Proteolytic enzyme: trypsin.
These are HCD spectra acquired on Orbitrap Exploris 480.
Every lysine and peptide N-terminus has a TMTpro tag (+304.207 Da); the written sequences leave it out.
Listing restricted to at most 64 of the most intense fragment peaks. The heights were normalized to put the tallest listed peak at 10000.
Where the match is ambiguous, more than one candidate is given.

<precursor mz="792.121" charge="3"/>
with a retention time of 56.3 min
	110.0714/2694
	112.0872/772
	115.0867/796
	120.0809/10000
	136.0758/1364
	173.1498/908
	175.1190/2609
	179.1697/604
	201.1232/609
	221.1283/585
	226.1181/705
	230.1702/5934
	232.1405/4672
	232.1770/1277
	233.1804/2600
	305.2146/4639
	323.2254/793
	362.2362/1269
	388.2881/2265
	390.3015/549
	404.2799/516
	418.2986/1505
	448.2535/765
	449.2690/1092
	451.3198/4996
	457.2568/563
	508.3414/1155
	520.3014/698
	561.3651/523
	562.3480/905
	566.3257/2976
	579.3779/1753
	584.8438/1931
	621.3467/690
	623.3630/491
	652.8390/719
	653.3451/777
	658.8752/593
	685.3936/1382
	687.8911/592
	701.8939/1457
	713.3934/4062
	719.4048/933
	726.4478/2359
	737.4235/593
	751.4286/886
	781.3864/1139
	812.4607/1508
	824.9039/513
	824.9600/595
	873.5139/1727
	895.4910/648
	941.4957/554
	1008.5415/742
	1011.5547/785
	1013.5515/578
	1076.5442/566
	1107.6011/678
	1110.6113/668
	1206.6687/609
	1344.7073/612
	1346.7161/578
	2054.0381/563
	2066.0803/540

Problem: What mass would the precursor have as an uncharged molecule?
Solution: 2373.341 Da. Working: subtract the proton mass 1.00728 from the m/z, then multiply by 3.

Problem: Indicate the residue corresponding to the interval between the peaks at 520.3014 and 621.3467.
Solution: Difference 101.0453, in line with threonine (T) (residue mass 101.0477).

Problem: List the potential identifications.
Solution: GSATKDFSVFFQK (0.99)

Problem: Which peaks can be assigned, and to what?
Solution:
m/z 120.0809: F immonium
m/z 305.2146: tag ion
m/z 362.2362: b1
m/z 449.2690: b2
m/z 451.3198: y1
m/z 520.3014: b3
m/z 561.3651: y2-H2O
m/z 562.3480: y2-NH3
m/z 579.3779: y2
m/z 584.8438: b6^2
m/z 621.3467: b4
m/z 652.8390: y8-NH3^2
m/z 653.3451: y8-NH3^2+i
m/z 701.8939: b8^2
m/z 726.4478: y3
m/z 751.4286: b9^2
m/z 824.9600: b10^2
m/z 873.5139: y4
m/z 1206.6687: y7

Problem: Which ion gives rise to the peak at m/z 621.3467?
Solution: m/z 621.3467 is assigned as b4, that is, the first 4 residues (GSAT), charge 1+.

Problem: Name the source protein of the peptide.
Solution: Mitochondrial proton/calcium exchanger protein (LETM1, O95202), residues 280 to 292.

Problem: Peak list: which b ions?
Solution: b1, b2, b3, b4, b6, b8, b9 and b10.